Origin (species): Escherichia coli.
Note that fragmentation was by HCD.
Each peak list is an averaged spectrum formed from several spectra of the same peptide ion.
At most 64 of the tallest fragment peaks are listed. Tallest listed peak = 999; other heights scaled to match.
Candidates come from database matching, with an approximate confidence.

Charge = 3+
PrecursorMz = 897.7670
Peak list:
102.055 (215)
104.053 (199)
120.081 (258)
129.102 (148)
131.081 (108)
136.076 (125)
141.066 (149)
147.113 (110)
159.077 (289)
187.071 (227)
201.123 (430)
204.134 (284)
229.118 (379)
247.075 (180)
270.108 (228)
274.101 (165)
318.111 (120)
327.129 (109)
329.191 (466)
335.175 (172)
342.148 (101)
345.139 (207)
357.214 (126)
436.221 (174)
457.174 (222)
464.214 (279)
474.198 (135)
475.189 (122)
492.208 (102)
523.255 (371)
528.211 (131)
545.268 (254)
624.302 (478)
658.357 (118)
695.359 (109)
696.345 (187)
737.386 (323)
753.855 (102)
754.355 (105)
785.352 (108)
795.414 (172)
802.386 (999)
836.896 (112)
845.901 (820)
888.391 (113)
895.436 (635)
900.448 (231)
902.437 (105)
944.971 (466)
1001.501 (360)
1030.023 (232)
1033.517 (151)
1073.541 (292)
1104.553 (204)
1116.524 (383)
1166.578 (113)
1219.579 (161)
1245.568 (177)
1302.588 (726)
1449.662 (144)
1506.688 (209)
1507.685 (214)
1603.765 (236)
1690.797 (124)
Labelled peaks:
y3 +PGR: 329.19
y5 +SE: 545.27
y6 +I: 658.36
y7 +H: 795.41
y9 +HT: 1033.52
y10 +A: 1104.55
y11 +D: 1219.58
y14++ +GMV: 753.86
y15 +P: 1603.77
y15++: 802.39
y16 +S: 1690.80
y16++: 845.90
y17++ +V: 895.44
y18++ +V: 944.97
y20++ +GL: 1030.02
y21++ +S: 1073.54
y23++ +DA: 1166.58
b2 +EV: 229.12
b4 +MD: 475.19
b9: 902.44
b10 +V: 1001.50
y16-H2O++: 836.90
b3-H2O: 342.15
b4-H2O: 457.17
b5-H2O: 528.21
b8-H2O: 785.35
a1: 102.06
a2: 201.12
internal-AS-CO: 131.08
internal-AS-H2O: 141.07
internal-AS: 159.08
internal-DA: 187.07
internal-MD: 247.08
internal-DAS: 274.10
internal-MDA: 318.11
internal-SGLV: 357.21
Imm-M: 104.05
y14++ isotope: 754.36
Hits:
* EVMDASGLVVSPGMVDAHTHISEPGR: 0.99
Modifications: none | Calculated mass: 2690.2792 Da | Intensity explained: 61% | Order taken from the database: E1-V2, G7-L8, G13-V15, H18-T19, S22-E23, P24-R26